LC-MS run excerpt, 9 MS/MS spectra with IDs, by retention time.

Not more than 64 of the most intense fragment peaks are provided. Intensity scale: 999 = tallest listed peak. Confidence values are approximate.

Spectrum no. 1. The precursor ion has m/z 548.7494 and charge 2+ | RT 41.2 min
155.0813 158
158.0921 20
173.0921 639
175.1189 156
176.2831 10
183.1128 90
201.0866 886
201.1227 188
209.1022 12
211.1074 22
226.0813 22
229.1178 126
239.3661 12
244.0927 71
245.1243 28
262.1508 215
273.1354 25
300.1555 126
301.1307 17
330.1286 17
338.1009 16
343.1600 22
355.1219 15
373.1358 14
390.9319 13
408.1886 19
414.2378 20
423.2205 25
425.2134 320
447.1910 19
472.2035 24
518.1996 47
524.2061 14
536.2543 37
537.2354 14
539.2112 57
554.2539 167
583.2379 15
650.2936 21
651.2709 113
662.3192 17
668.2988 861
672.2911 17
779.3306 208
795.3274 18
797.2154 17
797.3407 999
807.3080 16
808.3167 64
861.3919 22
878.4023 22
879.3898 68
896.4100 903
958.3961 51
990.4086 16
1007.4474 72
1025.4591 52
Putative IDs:
* AEVENEYSR, 99%
Calculated monoisotopic mass: 1095.4833 Da
Mass error: +0.9 ppm
Cleavages seen: 8 of 8
Peak labels:
797.3407  y6
896.4100  y7
201.0866  b2
668.2988  y5
173.0921  a2
425.2134  y3
262.1508  y2
779.3306  y6-H2O
201.1227  internal EV-CO
554.2539  y4
175.1189  y1
300.1555  b3
229.1178  internal EV
651.2709  y5-NH3
1007.4474  y8-H2O
244.0927  internal EN
879.3898  y7-NH3
1025.4591  y8
245.1243  y2-NH3
472.2035  internal EVEN
343.1600  internal VEN
226.0813  internal EN-H2O
878.4023  y7-H2O
211.1074  internal EV-H2O
650.2936  y5-H2O
158.0921  y1-NH3
408.1886  y3-NH3
355.1219  internal ENE-H2O
537.2354  y4-NH3
373.1358  internal ENE

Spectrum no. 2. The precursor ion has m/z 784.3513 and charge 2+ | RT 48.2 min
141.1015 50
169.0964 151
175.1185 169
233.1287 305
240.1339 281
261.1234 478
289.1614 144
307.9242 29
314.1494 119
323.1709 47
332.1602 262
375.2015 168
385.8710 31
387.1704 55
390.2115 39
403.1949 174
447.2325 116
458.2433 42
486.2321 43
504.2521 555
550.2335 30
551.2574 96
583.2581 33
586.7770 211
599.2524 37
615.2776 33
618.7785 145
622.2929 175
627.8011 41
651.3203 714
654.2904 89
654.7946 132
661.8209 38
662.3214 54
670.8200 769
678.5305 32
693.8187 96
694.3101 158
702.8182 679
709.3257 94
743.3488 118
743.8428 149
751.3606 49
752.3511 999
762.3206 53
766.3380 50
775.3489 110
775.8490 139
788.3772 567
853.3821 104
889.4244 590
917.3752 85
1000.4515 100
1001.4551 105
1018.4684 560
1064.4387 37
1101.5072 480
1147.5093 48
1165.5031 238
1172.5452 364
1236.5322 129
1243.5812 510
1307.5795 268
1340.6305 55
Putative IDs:
* YPAAM(+15.99)ETHFGGSQR, 99%
Calculated monoisotopic mass: 1566.6885 Da
Mass error: -0.3 ppm
Cleavages seen: 12 of 13
Peak labels:
752.3511  p-CH4SO^2
670.8200  y13-CH4SO^2
651.3203  y6
702.8182  y13^2
889.4244  y8
788.3772  y7
1018.4684  y9
504.2521  y5
1243.5812  y12-CH4SO
1101.5072  y10-CH4SO
261.1234  b2
1172.5452  y11-CH4SO
233.1287  a2
240.1339  internal PAA
1307.5795  y12
332.1602  b3
1165.5031  y10
586.7770  y11-CH4SO^2
622.2929  y12-CH4SO^2
403.1949  b4
175.1185  y1
375.2015  a4
694.3101  y13-NH3^2
169.0964  internal PA
618.7785  y11^2
775.8490  p-H2O^2 isotope
654.7946  y12^2 isotope
1236.5322  y11
314.1494  b3-H2O
447.2325  y4
775.3489  p-H2O^2
1001.4551  y9-H2O isotope
853.3821  b8-CH4SO
1000.4515  y9-H2O
551.2574  y10-CH4SO^2
693.8187  y13-H2O^2
654.2904  y12^2
917.3752  b8
1340.6305  y13-CH4SO
387.1704  internal PAAM(+15.99)
762.3206  b7-H2O
141.1015  internal PA-CO
486.2321  b5-CH4SO
390.2115  y3
1064.4387  b9
583.2581  y10^2
615.2776  b6-CH4SO
550.2335  b5

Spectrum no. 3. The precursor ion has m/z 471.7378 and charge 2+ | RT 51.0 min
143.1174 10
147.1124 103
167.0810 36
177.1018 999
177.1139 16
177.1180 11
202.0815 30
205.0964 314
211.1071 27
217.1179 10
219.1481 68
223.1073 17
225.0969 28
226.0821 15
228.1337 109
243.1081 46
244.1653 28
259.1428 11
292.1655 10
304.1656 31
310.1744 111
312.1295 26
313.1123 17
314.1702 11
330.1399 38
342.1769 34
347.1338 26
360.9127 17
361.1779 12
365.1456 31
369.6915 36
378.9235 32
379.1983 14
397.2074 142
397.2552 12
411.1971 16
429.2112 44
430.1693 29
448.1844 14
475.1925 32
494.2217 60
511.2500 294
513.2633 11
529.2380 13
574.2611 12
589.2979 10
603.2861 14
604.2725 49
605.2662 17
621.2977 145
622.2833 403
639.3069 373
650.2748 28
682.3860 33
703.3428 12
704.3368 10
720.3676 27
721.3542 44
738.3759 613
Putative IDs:
* GFVQNSYK, 99%
Calculated monoisotopic mass: 941.4607 Da
Mass error: +0.4 ppm
Cleavages seen: 6 of 7
Peak labels:
177.1018  a2
738.3759  y6
622.2833  y5-NH3
639.3069  y5
205.0964  b2
511.2500  y4
621.2977  y5-H2O
397.2074  y3
310.1744  y2
228.1337  internal VQ
147.1124  y1
494.2217  y4-NH3
243.1081  internal QN
721.3542  y6-NH3
429.2112  internal VQNS
330.1399  internal QNS
369.6915  y6^2
342.1769  internal VQN
365.1456  internal NSY
304.1656  b3
202.0815  internal NS
720.3676  y6-H2O
347.1338  internal NSY-H2O
312.1295  internal QNS-H2O
379.1983  y3-H2O
529.2380  b5-NH3
361.1779  y6-NH3^2
292.1655  y2-H2O

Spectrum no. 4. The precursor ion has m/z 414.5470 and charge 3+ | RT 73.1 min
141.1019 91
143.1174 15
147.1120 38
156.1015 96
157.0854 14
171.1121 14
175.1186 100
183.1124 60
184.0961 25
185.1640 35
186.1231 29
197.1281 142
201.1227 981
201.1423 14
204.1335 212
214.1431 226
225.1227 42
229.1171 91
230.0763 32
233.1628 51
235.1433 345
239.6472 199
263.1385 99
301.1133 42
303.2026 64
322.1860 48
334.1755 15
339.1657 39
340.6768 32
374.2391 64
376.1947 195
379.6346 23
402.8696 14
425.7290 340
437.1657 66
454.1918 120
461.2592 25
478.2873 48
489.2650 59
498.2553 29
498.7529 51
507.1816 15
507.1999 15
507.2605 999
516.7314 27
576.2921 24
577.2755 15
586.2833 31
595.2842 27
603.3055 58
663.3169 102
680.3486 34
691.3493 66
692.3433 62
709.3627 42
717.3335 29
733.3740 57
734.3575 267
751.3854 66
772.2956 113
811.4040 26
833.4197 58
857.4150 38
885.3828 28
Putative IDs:
* DIYVASDRFR, 99%
Calculated monoisotopic mass: 1240.6200 Da
Mass error: -0.7 ppm
Cleavages seen: 7 of 9
Peak labels:
507.2605  y8^2
201.1227  a2
235.1433  internal YV-CO
425.7290  y7^2
734.3575  y6-NH3
239.6472  y3^2
376.1947  y6^2
663.3169  y5-NH3
175.1186  y1
263.1385  internal YV
229.1171  b2
751.3854  y6
833.4197  y7-NH3
733.3740  y6-H2O
322.1860  y2
478.2873  y3
680.3486  y5
340.6768  y5^2
498.2553  y8-H2O^2
461.2592  y3-NH3
576.2921  y4-NH3
334.1755  internal YVA
143.1174  internal VA-CO
171.1121  internal VA

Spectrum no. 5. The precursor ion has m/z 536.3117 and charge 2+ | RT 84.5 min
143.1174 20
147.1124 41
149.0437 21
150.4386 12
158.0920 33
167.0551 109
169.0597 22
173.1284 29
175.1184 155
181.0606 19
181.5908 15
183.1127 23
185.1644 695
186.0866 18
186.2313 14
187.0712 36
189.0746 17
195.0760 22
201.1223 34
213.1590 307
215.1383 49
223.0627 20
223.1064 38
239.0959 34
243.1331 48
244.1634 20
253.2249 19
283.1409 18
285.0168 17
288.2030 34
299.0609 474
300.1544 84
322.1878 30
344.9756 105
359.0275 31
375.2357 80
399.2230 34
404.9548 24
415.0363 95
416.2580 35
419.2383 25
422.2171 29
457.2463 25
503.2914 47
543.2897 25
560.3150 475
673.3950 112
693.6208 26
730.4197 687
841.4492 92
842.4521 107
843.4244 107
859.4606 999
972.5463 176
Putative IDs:
* VLEGLGQSLR, 99%
Calculated monoisotopic mass: 1070.6084 Da
Mass error: +0.4 ppm
Cleavages seen: 9 of 9
Peak labels:
859.4606  y8
185.1644  a2
730.4197  y7
560.3150  y5
213.1590  b2
972.5463  y9
175.1184  y1
673.3950  y6
841.4492  y8-H2O
300.1544  internal LEG
375.2357  y3
215.1383  internal LE-CO
243.1331  internal LE
503.2914  y4
187.0712  internal EG
201.1223  internal SL
399.2230  b4
288.2030  y2
158.0920  y1-NH3
173.1284  internal SL-CO
543.2897  y5-NH3
183.1127  internal SL-H2O
169.0597  internal EG-H2O
186.0866  internal GQ

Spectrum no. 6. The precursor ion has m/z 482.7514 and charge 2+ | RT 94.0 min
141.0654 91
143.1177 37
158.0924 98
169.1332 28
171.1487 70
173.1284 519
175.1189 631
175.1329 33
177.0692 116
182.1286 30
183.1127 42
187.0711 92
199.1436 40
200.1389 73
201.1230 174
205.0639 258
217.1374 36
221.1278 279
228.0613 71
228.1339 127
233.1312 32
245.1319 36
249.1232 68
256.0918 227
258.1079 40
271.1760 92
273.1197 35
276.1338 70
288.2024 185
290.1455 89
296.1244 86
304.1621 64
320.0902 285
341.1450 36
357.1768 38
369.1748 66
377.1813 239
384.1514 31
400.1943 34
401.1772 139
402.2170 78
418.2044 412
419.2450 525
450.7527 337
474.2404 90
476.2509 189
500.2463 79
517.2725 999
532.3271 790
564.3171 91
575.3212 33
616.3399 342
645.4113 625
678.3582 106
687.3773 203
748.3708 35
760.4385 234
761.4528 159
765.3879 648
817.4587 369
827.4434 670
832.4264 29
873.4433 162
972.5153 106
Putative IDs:
* M(+15.99)GDILMLR, 99%
Calculated monoisotopic mass: 963.4882 Da
Mass error: +0.1 ppm
Cleavages seen: 7 of 7
Peak labels:
532.3271  y4
175.1189  y1
645.4113  y5
419.2450  y3
817.4587  y7
450.7527  p-CH4SO^2
320.0902  b3
205.0639  b2
760.4385  y6
256.0918  b3-CH4SO
288.2024  y2
177.0692  a2
158.0924  y1-NH3
271.1760  y2-NH3
141.0654  b2-CH4SO
474.2404  p-NH3^2
402.2170  y3-NH3
369.1748  b4-CH4SO

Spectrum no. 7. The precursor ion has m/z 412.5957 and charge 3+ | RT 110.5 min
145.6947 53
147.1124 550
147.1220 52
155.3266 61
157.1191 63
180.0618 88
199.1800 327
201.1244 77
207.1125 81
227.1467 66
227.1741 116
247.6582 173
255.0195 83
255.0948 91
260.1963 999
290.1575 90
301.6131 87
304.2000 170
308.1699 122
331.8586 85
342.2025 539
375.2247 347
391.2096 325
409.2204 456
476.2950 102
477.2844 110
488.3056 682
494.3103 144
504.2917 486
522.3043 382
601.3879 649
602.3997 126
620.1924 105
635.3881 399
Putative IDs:
* GLHTLILLDIK, 99%
Calculated monoisotopic mass: 1234.7649 Da
Mass error: +0.3 ppm
Cleavages seen: 8 of 10
Peak labels:
260.1963  y2
488.3056  y4
601.3879  y5
147.1124  y1
342.2025  internal LLD
504.2917  b5-H2O
409.2204  b4
635.3881  b6
522.3043  b5
375.2247  y3
199.1800  internal LI-CO
391.2096  b4-H2O
494.3103  a5
308.1699  b3
227.1741  internal LI
290.1575  b3-H2O

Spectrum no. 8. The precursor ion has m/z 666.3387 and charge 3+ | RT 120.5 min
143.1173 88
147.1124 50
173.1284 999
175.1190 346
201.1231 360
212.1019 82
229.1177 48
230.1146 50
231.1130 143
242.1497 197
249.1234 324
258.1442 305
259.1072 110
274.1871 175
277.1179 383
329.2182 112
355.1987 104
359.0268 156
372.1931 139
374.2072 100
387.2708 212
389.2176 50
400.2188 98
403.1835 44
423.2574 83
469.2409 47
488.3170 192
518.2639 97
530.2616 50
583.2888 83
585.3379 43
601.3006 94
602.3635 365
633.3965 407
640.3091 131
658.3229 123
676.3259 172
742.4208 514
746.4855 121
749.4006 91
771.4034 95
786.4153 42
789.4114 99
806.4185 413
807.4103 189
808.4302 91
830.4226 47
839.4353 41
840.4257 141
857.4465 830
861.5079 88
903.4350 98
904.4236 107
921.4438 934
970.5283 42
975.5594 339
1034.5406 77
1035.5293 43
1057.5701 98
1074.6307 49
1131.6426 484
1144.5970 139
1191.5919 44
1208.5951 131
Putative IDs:
* EFIQTGISSIDGM(+15.99)NTLVR, 99%
Calculated monoisotopic mass: 1995.9935 Da
Mass error: +0.4 ppm
Cleavages seen: 13 of 17
Peak labels:
173.1284  internal IS-CO
921.4438  y8
857.4465  y8-CH4SO
742.4208  y7-CH4SO
806.4185  y7
277.1179  b2
602.3635  y5
201.1231  internal IS
175.1190  y1
249.1234  a2
258.1442  internal GIS
387.2708  y3
242.1497  internal IQ
488.3170  y4
274.1871  y2
676.3259  b6
372.1931  b3-H2O
1144.5970  y11-CH4SO
1208.5951  y11
658.3229  b6-H2O
259.1072  b2-H2O
904.4236  y8-NH3
789.4114  b7
1057.5701  y10-CH4SO
903.4350  y8-H2O
400.2188  internal IQTG
518.2639  b4
771.4034  b7-H2O
601.3006  b5-H2O
749.4006  y6
212.1019  internal QT-H2O
1034.5406  y9
230.1146  internal QT
389.2176  internal FIQ
229.1177  internal ID
403.1835  internal SSID
1191.5919  b11
585.3379  y5-NH3
970.5283  y9-CH4SO

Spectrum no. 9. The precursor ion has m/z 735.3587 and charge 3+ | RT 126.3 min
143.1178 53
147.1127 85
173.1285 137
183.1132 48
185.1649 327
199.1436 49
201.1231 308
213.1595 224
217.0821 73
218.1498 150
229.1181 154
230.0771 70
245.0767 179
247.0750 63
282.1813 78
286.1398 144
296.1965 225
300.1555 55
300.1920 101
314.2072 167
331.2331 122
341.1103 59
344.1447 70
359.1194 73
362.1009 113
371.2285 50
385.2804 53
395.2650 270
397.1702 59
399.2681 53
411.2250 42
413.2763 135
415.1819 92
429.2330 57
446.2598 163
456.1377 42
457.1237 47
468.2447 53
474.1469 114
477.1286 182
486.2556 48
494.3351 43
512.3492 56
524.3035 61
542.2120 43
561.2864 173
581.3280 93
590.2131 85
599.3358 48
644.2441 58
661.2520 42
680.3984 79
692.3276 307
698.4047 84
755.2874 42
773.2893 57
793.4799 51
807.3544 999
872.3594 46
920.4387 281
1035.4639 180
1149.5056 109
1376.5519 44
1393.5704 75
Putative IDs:
* IVTVVEGIDENDIDMDDLAK, 99%
Calculated monoisotopic mass: 2203.0566 Da
Mass error: -1.1 ppm
Cleavages seen: 15 of 19
Peak labels:
807.3544  y7
185.1649  a2
201.1231  y2-NH3
692.3276  y6
920.4387  y8
395.2650  b4-H2O
296.1965  b3-H2O
213.1595  b2
477.1286  internal DMDD
1035.4639  y9
245.0767  internal DE
561.2864  y5
314.2072  b3
446.2598  y4
229.1181  internal VE
218.1498  y2
286.1398  internal VEG
413.2763  b4
331.2331  y3
474.1469  internal DEND
362.1009  internal DMD
1149.5056  y10
300.1920  internal VTV
415.1819  internal EGID
147.1127  y1
698.4047  b7
680.3984  b7-H2O
282.1813  internal VTV-H2O
1393.5704  y12
217.0821  internal DE-CO
359.1194  internal DEN
230.0771  internal ND
344.1447  internal DID
247.0750  internal DM
341.1103  internal DEN-H2O
429.2330  y4-NH3
300.1555  internal EGI
385.2804  a4
793.4799  b8-H2O
199.1436  internal VV
1376.5519  y12-NH3
494.3351  b5-H2O

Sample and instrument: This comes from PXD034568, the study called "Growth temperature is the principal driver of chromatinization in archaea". Proteolysis was carried out with trypsin. Mass spectrometer Q Exactive, fragmentation HCD.